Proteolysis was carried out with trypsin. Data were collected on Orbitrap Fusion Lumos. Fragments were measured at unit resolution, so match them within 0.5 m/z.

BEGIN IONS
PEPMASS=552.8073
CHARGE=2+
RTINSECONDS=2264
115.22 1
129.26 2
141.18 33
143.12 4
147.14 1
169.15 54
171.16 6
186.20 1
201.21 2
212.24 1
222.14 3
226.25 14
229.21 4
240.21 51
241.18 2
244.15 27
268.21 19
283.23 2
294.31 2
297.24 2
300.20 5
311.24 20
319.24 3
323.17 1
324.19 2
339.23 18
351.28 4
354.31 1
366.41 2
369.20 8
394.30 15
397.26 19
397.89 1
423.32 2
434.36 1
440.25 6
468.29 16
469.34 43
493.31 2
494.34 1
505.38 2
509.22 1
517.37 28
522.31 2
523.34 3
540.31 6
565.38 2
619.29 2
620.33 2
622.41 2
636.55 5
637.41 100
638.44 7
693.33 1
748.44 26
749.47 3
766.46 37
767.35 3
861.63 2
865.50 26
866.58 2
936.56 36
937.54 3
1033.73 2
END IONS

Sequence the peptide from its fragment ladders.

The precursor ion at m/z 552.8073 carries charge 2+, so its neutral mass is 1103.600 Da.

y-ion ladder, read starting at the C-terminus, from H2O plus a proton (19.018):
y1 147.14: +128.12 = K/Q
y2 244.15: +97.01 = P
y4 469.34: +225.19 = a gap, perhaps K/Q + P
y5 540.31: +70.97 = A
y6 637.41: +97.10 = P
y7 766.46: +129.05 = E
y8 865.50: +99.04 = V
y9 936.56: +71.06 = A
y10 1033.73: +97.17 = P
From: last y ion; to: whole peptide (MH+); difference: 70.88 = A

b series from the N-terminal end, starting value H+ (1.007):
b2 169.15: +168.14 = a gap, perhaps A + P
b3 240.21: +71.06 = A
b4 339.23: +99.02 = V
b5 468.29: +129.06 = E
b6 565.38: +97.09 = P
b7 636.55: +71.17 = A
b9 861.63: +225.08 = a gap, perhaps K/Q + P
MH+ - H2O - last b ion: 224.97 = a gap, perhaps K/Q + P

Putting the steps together: APAVEPA{225.08}P(K/Q). This is not a full sequence.

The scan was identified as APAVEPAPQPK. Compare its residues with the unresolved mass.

225.08 Da is PQ, whose residues add up to 225.111.
Total: 1103.598 Da calculated, 1103.600 Da from the precursor.

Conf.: 99%
Assignments:
- 637.41: y6+
- 169.15: b2+
- 240.21: b3+
- 469.34: y4+
- 766.46: y7+
- 936.56: y9+
- 141.18: a2+
- 517.37: y10++
- 244.15: y2+
- 865.50: y8+
- 748.44: y7-H2O+
- 311.24: a4+
- 339.23: b4+
- 468.29: b5+
- 226.25: y2-H2O+
- 638.44: y6+ 13C
- 440.25: a5+
- 540.31: y5+
- 636.55: b7+
- 937.54: y9+ 13C
- 222.14: b3-H2O+
- 767.35: y7+ 13C
- 523.34: y5-NH3+
- 319.24: y6++
- 522.31: y5-H2O+
- 1033.73: y10+
- 565.38: b6+
- 861.63: b9+
- 866.58: y8+ 13C
- 147.14: y1+